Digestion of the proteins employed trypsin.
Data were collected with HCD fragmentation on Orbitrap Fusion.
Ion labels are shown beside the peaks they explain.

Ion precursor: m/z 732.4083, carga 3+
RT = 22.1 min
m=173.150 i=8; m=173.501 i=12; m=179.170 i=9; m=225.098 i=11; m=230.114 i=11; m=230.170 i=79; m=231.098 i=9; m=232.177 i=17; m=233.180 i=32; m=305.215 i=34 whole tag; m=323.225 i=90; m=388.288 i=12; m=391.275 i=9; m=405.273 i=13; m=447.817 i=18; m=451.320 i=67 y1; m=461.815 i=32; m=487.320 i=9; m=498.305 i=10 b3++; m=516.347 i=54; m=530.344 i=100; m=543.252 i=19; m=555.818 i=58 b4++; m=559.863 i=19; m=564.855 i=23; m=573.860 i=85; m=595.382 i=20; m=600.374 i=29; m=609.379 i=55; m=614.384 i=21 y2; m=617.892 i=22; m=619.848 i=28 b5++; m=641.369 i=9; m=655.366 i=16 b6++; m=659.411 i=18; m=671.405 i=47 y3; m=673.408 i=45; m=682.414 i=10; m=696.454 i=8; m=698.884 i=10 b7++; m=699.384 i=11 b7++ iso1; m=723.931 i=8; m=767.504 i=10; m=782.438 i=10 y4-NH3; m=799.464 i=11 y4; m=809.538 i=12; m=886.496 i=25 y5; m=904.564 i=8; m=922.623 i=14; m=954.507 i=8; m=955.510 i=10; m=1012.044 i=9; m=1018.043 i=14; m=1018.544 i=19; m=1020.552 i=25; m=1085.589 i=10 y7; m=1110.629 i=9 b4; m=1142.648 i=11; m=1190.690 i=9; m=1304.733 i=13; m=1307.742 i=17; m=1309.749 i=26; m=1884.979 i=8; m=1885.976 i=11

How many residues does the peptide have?
Peptide length = 11 residues.

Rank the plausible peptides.
[TMTpro]-K[TMTpro]EEDQASQGYK[TMTpro], probability 0.99

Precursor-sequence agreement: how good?
Error in ppm: -0.9 (calculated m/z 732.4090).

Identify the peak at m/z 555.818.
The ion observed at m/z 555.818 is b4++. It represents the first 4 residues (KEED), charge 2+.

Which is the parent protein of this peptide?
Rho GTPase-activating protein 35 (Arhgap35, P81128), residues 1189 to 1199.

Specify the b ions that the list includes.
b3, b4, b5, b6 and b7.